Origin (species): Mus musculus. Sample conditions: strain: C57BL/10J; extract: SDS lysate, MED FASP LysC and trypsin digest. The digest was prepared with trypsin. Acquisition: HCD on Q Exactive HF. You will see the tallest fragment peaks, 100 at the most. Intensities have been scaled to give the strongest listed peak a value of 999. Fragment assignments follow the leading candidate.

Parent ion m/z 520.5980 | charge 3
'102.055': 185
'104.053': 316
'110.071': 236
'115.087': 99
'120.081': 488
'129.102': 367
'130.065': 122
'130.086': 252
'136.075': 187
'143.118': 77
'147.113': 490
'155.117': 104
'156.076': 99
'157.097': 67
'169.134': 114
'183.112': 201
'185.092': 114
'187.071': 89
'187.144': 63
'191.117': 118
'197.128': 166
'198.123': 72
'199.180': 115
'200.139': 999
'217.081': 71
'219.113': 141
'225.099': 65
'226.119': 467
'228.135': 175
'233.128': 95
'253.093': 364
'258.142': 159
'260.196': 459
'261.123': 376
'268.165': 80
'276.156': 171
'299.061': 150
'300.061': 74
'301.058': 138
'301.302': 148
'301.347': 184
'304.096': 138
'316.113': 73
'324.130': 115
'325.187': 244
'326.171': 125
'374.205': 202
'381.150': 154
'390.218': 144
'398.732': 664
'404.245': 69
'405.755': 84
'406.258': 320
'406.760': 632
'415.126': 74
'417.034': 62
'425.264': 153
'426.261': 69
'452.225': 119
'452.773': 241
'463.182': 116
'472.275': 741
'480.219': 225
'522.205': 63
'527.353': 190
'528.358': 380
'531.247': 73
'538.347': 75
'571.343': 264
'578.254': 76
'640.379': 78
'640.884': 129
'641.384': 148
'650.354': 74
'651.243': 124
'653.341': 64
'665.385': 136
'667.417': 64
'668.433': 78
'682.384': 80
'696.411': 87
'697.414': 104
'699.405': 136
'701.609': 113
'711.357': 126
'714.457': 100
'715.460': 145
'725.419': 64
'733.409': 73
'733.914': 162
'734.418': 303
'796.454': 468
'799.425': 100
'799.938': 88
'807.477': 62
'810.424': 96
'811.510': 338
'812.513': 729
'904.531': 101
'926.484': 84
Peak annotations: E immonium (102.055), M immonium (104.053), F immonium (120.081), y1-H2O (129.102), y1-NH3 (130.086), y1 (147.113), a2 (191.117), b2 (219.113), y2-H2O (258.142), internal GIP (268.165), y2 (276.156), internal DMG (304.096), internal AED (316.113), internal PQV (325.187), internal PVE (326.171), y7-NH3++ (390.218), y7++ (398.732), b4 (463.182), y4 (472.275), y5 (571.343), internal PQVPVE (650.354), b6 (651.243), y6 (699.405), y7 (796.454)
First choice: FAEDMGIPQVPVEK (confident)
PTMs: none
Calculated mass: 1558.7701 Da
Share of listed intensity explained: 32%
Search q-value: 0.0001
From protein: Isoaspartyl peptidase/L-asparaginase (Asrgl1, Q8C0M9)
Organism: Mus musculus